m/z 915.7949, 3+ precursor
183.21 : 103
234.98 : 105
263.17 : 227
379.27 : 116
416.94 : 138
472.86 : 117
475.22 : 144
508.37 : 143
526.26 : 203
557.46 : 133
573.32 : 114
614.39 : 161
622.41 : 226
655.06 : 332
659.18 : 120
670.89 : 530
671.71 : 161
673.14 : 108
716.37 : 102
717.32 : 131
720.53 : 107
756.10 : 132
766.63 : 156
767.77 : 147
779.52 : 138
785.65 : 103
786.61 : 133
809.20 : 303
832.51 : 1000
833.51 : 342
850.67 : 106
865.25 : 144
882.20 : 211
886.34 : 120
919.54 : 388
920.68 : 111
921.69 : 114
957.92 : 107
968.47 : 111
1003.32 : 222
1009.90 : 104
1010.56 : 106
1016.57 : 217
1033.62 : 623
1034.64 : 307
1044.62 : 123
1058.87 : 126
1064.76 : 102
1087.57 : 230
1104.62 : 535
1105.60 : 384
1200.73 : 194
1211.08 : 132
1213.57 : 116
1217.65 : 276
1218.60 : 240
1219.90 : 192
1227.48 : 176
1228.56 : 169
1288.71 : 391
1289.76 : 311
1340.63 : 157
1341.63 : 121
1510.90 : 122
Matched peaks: 475.22 = y5; 622.41 = y6; 832.51 = y8; 416.94 = y8++; 919.54 = y9; 1033.62 = y10; 1104.62 = y11; 1217.65 = y12; 1288.71 = y13; 1003.32 = b9; 957.92 = b18++; 1016.57 = y10-NH3; 1087.57 = y11-NH3; 526.26 = b5-H2O; 1340.63 = b12-H2O; 720.53 = b13-H2O++; 756.10 = b14-H2O++; 1200.73 = y23-H2O++ or y12-NH3; 833.51 = y8 13C; 920.68 = y9 13C; 1034.64 = y10 13C; 1105.60 = y11 13C; 1218.60 = y12 13C; 1289.76 = y13 13C
Call: EPTSEESENKNLVALANSPIFAAGTR (fairly high, 90%)
Mods: none; Chemical formula: C117H189N33O43; Error: +0.4 ppm; Bonds covered: 9 of 25; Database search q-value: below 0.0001; Precursor neutral mass: 2744.363 Da; Residues whose order the peaks leave open: E1-N9, K10-V13, P19-I20, A22-R26

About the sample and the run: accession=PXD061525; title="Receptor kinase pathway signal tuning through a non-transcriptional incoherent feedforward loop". The sample originates from Arabidopsis thaliana. Experimental condition: treatment: CLE45 peptide; material: roots; dose: 20 nM; time: 3 h treatment; extract: anti-GFP immunoprecipitate, gel lane 15-250 kDa. Digestion: trypsin. Mass spectrometer: Orbitrap Fusion. Fragment masses are of low resolution, good to about 0.5 m/z.